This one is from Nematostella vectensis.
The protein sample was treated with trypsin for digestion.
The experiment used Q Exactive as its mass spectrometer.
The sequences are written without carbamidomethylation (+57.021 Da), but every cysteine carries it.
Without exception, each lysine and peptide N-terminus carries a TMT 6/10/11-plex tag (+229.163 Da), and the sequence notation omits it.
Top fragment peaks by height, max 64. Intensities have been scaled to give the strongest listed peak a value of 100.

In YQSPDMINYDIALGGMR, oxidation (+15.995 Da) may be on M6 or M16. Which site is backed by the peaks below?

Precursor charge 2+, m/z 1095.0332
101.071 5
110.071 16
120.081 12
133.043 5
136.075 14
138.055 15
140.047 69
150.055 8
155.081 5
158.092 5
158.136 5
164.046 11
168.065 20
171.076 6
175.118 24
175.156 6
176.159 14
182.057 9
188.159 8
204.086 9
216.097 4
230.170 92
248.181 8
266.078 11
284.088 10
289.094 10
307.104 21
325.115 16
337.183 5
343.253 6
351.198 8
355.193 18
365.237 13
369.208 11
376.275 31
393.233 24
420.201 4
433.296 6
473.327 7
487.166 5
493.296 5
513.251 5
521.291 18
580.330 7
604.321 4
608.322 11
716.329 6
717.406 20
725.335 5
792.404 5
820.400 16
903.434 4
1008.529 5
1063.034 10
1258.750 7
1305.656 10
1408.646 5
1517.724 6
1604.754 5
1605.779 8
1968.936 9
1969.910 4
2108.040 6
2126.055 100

The site of modification is M6; the peptide is YQSPDM(ox)INYDIALGGMR. y4 at 420.201, y6 at 604.321 and y7 at 717.406 will fit M6 but will not fit M16.

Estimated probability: 0.99
Annotation: 230.170 -> cleaved tag | 393.233 -> b1 | 175.118 -> y1 | 717.406 -> y7 | 521.291 -> b2 | 820.400 -> b5 | 136.075 -> imm Y | 365.237 -> a1 | 608.322 -> b3 | 1063.034 -> p-CH4SO²⁺ | 1305.656 -> y12-CH4SO | 580.330 -> a3 | 158.092 -> y1-NH3 | 1408.646 -> b10-CH4SO | 792.404 -> a5 | 101.071 -> imm Q | 493.296 -> a2 | 420.201 -> y4 | 604.321 -> y6 | 903.434 -> b6-CH4SO